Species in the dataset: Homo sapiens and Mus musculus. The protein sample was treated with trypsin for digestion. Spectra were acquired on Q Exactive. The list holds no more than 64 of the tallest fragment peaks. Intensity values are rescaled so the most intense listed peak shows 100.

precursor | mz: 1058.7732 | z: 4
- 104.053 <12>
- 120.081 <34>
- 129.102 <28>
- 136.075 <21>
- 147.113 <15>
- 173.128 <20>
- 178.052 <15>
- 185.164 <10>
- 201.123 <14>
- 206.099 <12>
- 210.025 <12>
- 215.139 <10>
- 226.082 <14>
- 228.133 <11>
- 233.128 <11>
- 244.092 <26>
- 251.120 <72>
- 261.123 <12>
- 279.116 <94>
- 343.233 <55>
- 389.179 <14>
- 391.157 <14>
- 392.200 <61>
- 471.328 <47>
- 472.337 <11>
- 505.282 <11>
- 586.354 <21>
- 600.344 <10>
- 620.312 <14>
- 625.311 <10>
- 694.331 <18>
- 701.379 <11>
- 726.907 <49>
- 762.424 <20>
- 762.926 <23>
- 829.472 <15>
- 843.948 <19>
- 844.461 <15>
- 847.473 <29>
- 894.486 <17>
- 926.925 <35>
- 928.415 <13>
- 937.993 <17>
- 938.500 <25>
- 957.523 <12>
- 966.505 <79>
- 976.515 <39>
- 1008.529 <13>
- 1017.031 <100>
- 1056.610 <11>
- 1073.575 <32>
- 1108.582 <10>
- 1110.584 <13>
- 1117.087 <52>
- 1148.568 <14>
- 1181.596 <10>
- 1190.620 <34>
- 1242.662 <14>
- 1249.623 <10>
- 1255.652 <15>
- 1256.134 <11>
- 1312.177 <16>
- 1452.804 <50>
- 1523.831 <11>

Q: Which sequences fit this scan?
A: MFILDKVEGDTC[Carbamidomethyl]SLNEFSITGSTYAPIGEVQKDDKPVK
Probability correct: 0.99

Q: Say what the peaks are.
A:
- 1017.031: y19^2
- 279.116: b2
- 966.505: y18^2
- 251.120: a2
- 392.200: b3
- 343.233: y3
- 1117.087: y21^2
- 1452.804: y13
- 726.907: y13^2
- 471.328: y4
- 976.515: b8
- 926.925: b16^2
- 120.081: imm. F
- 1190.620: y22^2
- 1073.575: y20^2
- 847.473: b7
- 129.102: y1-H2O
- 244.092: NE internal
- 938.500: y17^2 isotope
- 762.926: y14^2 isotope
- 136.075: imm. Y
- 586.354: y5
- 173.128: SL-CO internal
- 762.424: y14^2
- 843.948: y15^2
- 937.993: y17^2
- 894.486: y16^2
- 1312.177: y24^2
- 147.113: y1
- 829.472: y7
- 1148.568: b10
- 1242.662: y11
- 201.123: SL internal
- 226.082: NE-H2O internal
- 620.312: b5
- 1008.529: y19-NH3^2
- 104.053: imm. M
- 957.523: y8
- 505.282: b4
- 228.133: LN internal
- 701.379: y6
- 1523.831: y14
- 1056.610: y9
- 625.311: b11^2
- 1108.582: y21-NH3^2
- 215.139: IT internal
- 1249.623: b11

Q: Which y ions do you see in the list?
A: y1, y3, y4, y5, y6, y7, y8, y9, y11, y13, y14, y15, y16, y17, y18, y19, y20, y21, y22 and y24.